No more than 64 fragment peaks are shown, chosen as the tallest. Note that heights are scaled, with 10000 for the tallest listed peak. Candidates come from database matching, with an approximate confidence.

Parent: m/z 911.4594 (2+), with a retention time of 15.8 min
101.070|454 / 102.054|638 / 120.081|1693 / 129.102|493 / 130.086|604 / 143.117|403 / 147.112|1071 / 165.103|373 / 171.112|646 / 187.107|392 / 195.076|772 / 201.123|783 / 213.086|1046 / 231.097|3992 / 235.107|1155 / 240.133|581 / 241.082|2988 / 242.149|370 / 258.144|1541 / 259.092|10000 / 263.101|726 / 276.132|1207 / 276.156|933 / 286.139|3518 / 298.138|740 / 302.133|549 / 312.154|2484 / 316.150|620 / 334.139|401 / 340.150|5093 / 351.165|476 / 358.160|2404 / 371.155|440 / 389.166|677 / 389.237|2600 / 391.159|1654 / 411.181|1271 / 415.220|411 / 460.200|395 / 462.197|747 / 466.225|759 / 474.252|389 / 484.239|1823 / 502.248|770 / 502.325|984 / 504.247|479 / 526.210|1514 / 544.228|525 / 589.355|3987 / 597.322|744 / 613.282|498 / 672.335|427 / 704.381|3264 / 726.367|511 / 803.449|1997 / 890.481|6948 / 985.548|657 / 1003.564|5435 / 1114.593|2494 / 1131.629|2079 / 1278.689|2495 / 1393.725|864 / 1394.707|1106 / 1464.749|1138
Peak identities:
147.112  y1 +K
276.156  y2 +E
389.237  y3 +L
502.325  y4 +L
589.355  y5 +S
704.381  y6 +D
803.449  y7 +V
890.481  y8 +S
1003.564  y9 +L
1131.629  y10 +Q
1278.689  y11 +F
1393.725  y12 +D
1464.749  y13 +A
259.092  b2 +EE
358.160  b3 +V
544.228  b5 +AD
129.102  y1-H2O
130.086  y1-NH3
258.144  y2-H2O
985.548  y9-H2O
1114.593  y10-NH3
241.082  b2-H2O
340.150  b3-H2O
411.181  b4-H2O
526.210  b5-H2O
102.054  a1
231.097  a2
143.117  int. VA-CO
171.112  int. VA
187.107  int. SV
201.123  int. LS
235.107  int. DF-CO
242.149  int. QL
263.101  int. DF
276.132  int. FQ
286.139  int. VAD
298.138  int. DSL-H2O
302.133  int. SVD
316.150  int. DSL
334.139  int. ADF
389.166  int. SVDS
391.159  int. DFQ
415.220  int. LSVD
462.197  int. ADFQ
504.247  int. DFQL
101.070  Imm-Q
120.081  Imm-F
Proposed sequence: EEVADFQLSVDSLLEK
Match confidence: 99%
PTMs: none | Monoisotopic mass: 1820.9044 Da | Error: -0.1 ppm | Backbone bonds with an ion: 14 of 15 | Measured neutral mass: 1820.904 Da

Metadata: The digest was prepared with trypsin. Run on Orbitrap Fusion Lumos.